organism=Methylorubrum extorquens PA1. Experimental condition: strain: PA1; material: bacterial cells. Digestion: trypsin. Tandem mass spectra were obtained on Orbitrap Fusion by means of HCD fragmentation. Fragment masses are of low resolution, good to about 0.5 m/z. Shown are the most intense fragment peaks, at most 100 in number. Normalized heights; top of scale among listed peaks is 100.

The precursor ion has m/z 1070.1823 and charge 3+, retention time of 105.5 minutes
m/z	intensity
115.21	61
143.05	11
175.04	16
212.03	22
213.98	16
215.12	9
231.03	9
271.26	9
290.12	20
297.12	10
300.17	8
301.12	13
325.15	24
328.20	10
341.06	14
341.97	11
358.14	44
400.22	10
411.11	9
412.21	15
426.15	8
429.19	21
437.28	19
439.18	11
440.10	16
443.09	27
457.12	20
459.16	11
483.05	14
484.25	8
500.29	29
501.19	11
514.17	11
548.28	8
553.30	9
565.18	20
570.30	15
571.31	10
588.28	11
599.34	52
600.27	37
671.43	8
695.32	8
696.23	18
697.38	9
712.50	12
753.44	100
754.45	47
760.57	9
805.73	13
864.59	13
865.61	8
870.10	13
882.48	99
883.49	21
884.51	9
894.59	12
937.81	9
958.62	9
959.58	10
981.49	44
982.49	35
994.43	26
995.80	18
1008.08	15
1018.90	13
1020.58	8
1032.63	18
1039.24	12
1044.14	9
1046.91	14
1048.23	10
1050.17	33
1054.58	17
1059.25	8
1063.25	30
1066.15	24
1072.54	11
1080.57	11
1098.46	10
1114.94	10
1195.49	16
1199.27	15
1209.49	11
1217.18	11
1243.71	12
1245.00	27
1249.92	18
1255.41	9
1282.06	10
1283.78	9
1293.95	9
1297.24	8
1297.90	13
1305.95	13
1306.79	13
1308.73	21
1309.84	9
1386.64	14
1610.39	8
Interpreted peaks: 175.04: y1, 290.12: y2, 437.28: y3, 696.23: y5, 753.44: y6, 882.48: y7, 981.49: y8, 1080.57: y9, 1195.49: y10, 1308.73: y11, 870.10: y15 2+, 1305.95: y23 2+, 143.05: b1, 500.29: b5, 599.34: b6, 712.50: b7, 1114.94: b21 2+, 1386.64: b26 2+, 548.28: y4-NH3, 426.15: b4-NH3, 115.21: a1, 501.19: b5 13C, 697.38: y5 13C, 754.45: y6 13C, 883.49: y7 13C, 982.49: y8 13C, 1309.84: y11 13C
Candidate: [+43.0058]-VGNEGVITVEEAKTAETELDVVEGMQFDR
Confidence: 0.75